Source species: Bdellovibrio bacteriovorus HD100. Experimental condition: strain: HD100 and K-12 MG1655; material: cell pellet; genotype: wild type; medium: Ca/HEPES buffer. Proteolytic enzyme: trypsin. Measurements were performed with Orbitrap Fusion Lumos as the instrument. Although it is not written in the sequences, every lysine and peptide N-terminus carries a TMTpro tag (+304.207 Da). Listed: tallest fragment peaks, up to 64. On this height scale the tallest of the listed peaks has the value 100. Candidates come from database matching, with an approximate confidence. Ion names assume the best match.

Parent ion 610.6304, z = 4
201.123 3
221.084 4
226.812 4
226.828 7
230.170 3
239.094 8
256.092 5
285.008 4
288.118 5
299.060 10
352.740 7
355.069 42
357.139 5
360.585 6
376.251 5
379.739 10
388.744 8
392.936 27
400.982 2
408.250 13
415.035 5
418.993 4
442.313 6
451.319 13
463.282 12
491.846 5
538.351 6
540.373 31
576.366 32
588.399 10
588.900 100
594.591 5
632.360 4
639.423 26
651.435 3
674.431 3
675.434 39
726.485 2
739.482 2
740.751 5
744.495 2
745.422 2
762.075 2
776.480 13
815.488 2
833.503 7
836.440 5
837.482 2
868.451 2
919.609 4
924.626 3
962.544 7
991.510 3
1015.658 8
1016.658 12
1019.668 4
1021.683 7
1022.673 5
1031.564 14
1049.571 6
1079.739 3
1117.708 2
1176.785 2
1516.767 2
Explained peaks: 201.123 = internal-SI | 288.118 = internal-TGE | 360.585 = y4 3+ | 376.251 = b1 | 392.936 = y5 3+ | 442.313 = y2 2+ | 451.319 = y1 | 463.282 = b2 | 491.846 = y3 2+ | 540.373 = y4 2+ | 576.366 = b3 | 588.900 = y5 2+ | 639.423 = y6 2+ | 675.434 = b4 | 726.485 = internal-PPVK | 739.482 = y8 2+ | 776.480 = b5 | 815.488 = b6-H2O | 833.503 = b6 | 962.544 = b7 | 1031.564 = b8-H2O | 1049.571 = b8 | 1079.739 = y4 | 1176.785 = y5
Match: ASIVTGESLTPPVKK (confidence 0.99)
Mods: only the fixed ones; Elemental formula: C92[13C]21H194N20[15N]6O31; Monoisotopic mass: 2438.4930 Da; Intensity explained: 60%; Bonds covered: 14 of 14; From protein: Uncharacterized protein (Bd3839, Q6MGT3); Protein positions: 227-241; Species: Bdellovibrio bacteriovorus; Measured neutral mass: 2438.492 Da